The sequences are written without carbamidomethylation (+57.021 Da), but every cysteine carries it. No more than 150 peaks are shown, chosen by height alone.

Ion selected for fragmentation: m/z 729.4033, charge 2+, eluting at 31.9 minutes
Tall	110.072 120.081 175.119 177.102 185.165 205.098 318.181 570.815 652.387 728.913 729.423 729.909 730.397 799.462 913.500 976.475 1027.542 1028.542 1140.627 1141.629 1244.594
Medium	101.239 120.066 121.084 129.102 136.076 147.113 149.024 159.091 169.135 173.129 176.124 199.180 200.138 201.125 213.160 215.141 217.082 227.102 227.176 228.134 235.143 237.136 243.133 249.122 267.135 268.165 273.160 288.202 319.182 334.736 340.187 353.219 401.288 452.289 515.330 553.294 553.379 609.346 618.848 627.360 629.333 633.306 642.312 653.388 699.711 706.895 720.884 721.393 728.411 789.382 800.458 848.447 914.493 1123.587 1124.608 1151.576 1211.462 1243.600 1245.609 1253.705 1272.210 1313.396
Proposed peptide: GFLLNNFHNLLR, probability 99%
Calculated mass: 1456.7939 Da
Explained intensity: 55%
Bonds covered: 10 of 11
Protein: Short transient receptor potential channel 4-associated protein (TRPC4AP, Q8TEL6)
Protein positions: 723-734
Species: Homo sapiens
Neutral mass: 1456.792 Da
Explained peaks:
175.119 → y1
288.202 → y2
401.288 → y3
515.330 → y4
652.387 → y5
799.462 → y6
913.500 → y7
1027.542 → y8
1140.627 → y9
570.815 → y9^2
1253.705 → y10
627.360 → y10^2
205.098 → b2
318.181 → b3
618.848 → y10-17^2
177.102 → a2
720.884 → parent-17^2
199.180 → internal-LL-28
200.138 → internal-LN-28
227.176 → internal-LL
228.134 → internal-LN
110.072 → imm H
120.081 → imm F
121.084 → imm F isotope
176.124 → y1 isotope
319.182 → b3 isotope
653.388 → y5 isotope
1028.542 → y8 isotope
1141.629 → y9 isotope

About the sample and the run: Source organism: Homo sapiens. Sample conditions: run type: fraction series; strain: MHCC97H; material: cells; health: hepatocellular carcinoma; method: Q Exactive, data-dependent LC-MS/MS; fraction: fraction 23. Fragment ions were generated by HCD.